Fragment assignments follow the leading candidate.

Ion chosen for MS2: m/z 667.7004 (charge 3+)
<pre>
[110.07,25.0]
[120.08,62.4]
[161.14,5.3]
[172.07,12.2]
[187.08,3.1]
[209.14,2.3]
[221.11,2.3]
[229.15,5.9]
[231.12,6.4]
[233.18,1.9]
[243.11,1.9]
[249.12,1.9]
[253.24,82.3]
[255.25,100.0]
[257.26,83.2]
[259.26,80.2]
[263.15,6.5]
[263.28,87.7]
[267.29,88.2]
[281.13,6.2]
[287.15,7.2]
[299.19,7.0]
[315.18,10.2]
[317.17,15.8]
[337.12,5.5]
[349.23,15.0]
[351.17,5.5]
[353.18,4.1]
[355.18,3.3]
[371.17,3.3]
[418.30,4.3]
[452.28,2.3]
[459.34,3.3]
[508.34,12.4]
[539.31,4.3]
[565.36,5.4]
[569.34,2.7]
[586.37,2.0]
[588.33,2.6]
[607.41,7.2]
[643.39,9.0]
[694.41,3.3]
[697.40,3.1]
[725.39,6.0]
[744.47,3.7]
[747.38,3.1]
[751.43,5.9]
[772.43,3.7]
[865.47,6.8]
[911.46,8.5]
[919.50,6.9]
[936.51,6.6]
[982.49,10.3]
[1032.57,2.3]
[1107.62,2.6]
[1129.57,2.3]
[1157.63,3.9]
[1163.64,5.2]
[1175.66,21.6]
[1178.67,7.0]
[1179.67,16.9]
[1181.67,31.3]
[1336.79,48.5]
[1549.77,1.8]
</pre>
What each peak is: y_2 +GK[TMTpro] (508.34), y_3 +V (607.41), y_4 +H (744.47), b_1 +[TMTpro]-F (452.28), b_2 +S (539.31), b_3 +W (725.39), b_5 +EG (911.46), b_6 +A (982.49), b_7 +F (1129.57), b_10^2 +QHV (747.38), a_3 (697.40), imm(H) (110.07), imm(F) (120.08)
ID: [TMTpro]-FSWEGAFQHVGK[TMTpro]
Estimated confidence: 0.90
Not ruled out: -
Formula: C82[13C]14H139N19[15N]4O23
Error: +1.4 ppm
Backbone bonds with an ion: 9 of 11
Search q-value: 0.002
Precursor neutral mass: 2000.079 Da

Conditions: Organism: Cricetulus griseus. The sample: run type: fraction series; strain: CHO-K1 GS; material: cells; extract: tryptic peptides, high pH reversed-phase fraction; fraction: fraction 4. Proteolytic enzyme: trypsin. Spectra were acquired on timsTOF Pro.